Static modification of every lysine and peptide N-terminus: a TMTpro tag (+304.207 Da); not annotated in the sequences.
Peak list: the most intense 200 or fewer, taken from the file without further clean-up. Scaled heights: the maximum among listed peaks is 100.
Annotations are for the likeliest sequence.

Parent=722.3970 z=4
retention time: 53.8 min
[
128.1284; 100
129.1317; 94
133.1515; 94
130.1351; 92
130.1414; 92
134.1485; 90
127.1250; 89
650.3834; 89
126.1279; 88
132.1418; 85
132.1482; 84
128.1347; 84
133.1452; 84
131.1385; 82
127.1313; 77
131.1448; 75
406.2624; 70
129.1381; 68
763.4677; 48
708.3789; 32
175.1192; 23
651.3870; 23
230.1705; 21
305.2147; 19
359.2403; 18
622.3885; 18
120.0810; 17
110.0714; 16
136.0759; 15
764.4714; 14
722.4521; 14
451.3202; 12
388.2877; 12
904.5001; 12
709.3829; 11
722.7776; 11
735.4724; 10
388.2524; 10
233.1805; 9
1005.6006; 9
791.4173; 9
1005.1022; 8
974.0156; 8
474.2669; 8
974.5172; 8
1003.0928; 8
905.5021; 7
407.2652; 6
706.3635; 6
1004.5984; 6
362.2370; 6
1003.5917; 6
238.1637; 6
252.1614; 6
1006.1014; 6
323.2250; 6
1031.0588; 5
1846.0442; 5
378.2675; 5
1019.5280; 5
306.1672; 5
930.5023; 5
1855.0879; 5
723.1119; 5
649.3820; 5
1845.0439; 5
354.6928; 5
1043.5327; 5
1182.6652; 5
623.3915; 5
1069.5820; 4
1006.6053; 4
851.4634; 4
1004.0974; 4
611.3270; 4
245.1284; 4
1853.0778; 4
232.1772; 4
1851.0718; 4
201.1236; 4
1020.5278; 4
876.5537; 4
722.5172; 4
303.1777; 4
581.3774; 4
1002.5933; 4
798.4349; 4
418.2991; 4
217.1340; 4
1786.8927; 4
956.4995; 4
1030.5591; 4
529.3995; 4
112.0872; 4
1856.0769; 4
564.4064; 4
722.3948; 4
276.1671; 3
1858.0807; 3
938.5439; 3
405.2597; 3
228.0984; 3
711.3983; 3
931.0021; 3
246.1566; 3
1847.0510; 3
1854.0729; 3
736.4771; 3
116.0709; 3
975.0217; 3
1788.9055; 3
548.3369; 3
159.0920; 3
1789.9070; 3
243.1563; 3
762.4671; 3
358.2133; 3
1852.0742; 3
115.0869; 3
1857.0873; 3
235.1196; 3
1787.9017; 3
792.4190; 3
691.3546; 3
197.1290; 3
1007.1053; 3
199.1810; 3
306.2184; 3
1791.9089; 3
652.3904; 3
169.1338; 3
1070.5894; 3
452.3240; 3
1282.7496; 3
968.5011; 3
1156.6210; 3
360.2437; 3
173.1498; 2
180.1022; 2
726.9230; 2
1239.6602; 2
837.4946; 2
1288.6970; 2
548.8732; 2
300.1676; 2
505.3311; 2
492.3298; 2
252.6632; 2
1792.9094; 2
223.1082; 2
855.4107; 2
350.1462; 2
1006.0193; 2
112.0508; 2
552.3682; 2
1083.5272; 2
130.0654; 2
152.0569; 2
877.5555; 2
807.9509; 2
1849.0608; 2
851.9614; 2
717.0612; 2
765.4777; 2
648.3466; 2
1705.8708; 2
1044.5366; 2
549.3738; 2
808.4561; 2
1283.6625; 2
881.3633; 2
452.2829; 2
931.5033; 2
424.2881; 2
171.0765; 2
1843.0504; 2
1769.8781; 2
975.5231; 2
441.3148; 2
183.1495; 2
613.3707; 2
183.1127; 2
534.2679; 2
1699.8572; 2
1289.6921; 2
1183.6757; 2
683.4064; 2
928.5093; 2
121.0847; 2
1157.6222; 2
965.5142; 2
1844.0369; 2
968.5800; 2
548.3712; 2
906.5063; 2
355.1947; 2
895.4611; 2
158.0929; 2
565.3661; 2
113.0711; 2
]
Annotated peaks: 175.1192 is y1 +R | 246.1566 is y2 +A | 359.2403 is y3 +L | 474.2669 is y4 +D | 611.3270 is y5 +H | 306.1672 is y5++ | 708.3789 is y6 +P | 354.6928 is y6++ | 855.4107 is y7 +M(+15.99) | 968.5011 is y8 +L | 1083.5272 is y9 +D | 1006.0193 is y15++ | 406.2624 is b1 +T | 650.3834 is b3 +PF | 763.4677 is b4 +L | 876.5537 is b5 +L | 158.0929 is y1-NH3 | 691.3546 is y6-NH3 | 791.4173 is y7-CH4SO | 904.5001 is y8-CH4SO | 1019.5280 is y9-CH4SO | 974.0156 is y15-CH4SO++ | 1002.5933 is b7-H2O | 378.2675 is a1 | 622.3885 is a3 | 735.4724 is a4 | 722.3948 is prec++++ | 183.1127 is internal LS-H2O | 201.1236 is internal LS | 217.1340 is internal PF-CO | 235.1196 is internal PH | 245.1284 is internal PF | 350.1462 is internal PHD | 358.2133 is internal PFL | 534.2679 is internal PHDLA | 548.3369 is internal KD | 683.4064 is internal SYK | 711.3983 is internal YKD | 798.4349 is internal SYKD | 808.4561 is internal KDLM(+15.99) | 110.0714 is Imm-H | 112.0872 is Imm-R-NH3 | 120.0810 is Imm-F | 136.0759 is Imm-Y | 305.2147 is cleaved tag | 126.1279 is reporter ion | 127.1250 is reporter ion | 127.1313 is reporter ion | 128.1284 is reporter ion | 128.1347 is reporter ion | 129.1317 is reporter ion | 129.1381 is reporter ion | 130.1351 is reporter ion | 130.1414 is reporter ion | 131.1385 is reporter ion | 131.1448 is reporter ion | 132.1418 is reporter ion | 132.1482 is reporter ion | 133.1452 is reporter ion | 133.1515 is reporter ion | 134.1485 is reporter ion | 121.0847 is Imm-F iso1 | 306.2184 is cleaved tag iso1 | 355.1947 is y6++ iso1 | 360.2437 is y3 iso1 | 407.2652 is b1 iso1 | 623.3915 is a3 iso1 | 651.3870 is b3 iso1 | 652.3904 is b3 iso2 | 709.3829 is y6 iso1 | 736.4771 is a4 iso1 | 764.4714 is b4 iso1 | 765.4777 is b4 iso2 | 792.4190 is y7-CH4SO iso1 | 877.5555 is b5 iso1 | 905.5021 is y8-CH4SO iso1 | 906.5063 is y8-CH4SO iso2 | 974.5172 is y15-CH4SO++ iso1 | 975.0217 is y15-CH4SO++ iso2 | 975.5231 is y15-CH4SO++ iso3 | 1020.5278 is y9-CH4SO iso1
Potential peptides:
#1 TPFLLSGTSYKDLM(+15.99)PHDLAR [near certain]
Mods: oxidation on M14 | Theoretical neutral mass: 2885.5606 Da | Cleavages seen: 13 of 19 | Protein: Trifunctional enzyme subunit beta, mitochondrial (HADHB, P55084) | Residues: 62-81 | Residues whose order the peaks leave open: P2-F3, S6-K11

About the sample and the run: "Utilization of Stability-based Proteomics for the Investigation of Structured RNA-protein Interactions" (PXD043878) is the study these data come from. The sample was taken from Homo sapiens. The proteins were cleaved with trypsin. Spectra from Orbitrap Exploris 480, fragmentation method HCD.